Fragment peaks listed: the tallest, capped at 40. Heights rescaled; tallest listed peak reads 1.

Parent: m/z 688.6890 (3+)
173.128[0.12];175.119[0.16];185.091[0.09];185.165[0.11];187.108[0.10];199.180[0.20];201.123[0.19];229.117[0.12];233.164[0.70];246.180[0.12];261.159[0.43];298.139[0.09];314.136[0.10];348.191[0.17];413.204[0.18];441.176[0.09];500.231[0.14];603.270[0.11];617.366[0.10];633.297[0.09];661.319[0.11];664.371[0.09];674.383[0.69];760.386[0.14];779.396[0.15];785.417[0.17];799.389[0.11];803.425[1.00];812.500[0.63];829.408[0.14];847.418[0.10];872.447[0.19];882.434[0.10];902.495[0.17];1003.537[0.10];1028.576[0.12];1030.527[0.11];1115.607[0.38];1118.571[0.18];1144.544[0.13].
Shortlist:
1. FLSPSEVSVDTVEGGNTVVK | 99%
Modifications: none
Molecular formula: C90H146N22O33
Calculated mass: 2063.0423 Da
Precursor mass error: +1.4 ppm
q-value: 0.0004
Precursor neutral mass: 2063.045 Da
Order not shown by the fragments: F1-L2, P4-E6, G15-T17, V19-K20
Peaks accounted for: 803.425 y8, 233.164 a2, 674.383 y7, 261.159 b2, 201.123 LS internal, 1118.571 y11, 413.204 PSEV internal, 902.495 y9, 348.191 b3, 785.417 y8-H2O, 760.386 b7, 829.408 b8-H2O, 500.231 PSEVS internal, 1144.544 b11-H2O, 229.117 EV internal, 246.180 y2, 173.128 y3 2+, 661.319 b6, 314.136 PSE internal, 187.108 VS internal, 617.366 y6, 847.418 b8, 1003.537 y10, 185.091 SP internal

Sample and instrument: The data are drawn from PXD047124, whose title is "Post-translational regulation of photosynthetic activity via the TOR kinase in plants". This sample is of Nicotiana benthamiana origin. Conditions of this sample: material: leaf; treatment: biotin labelling; time: 30 min; extract: streptavidin enrichment of biotinylated proteins. Digestion of the proteins employed trypsin. MS2 spectra: HCD, acquired on Q Exactive.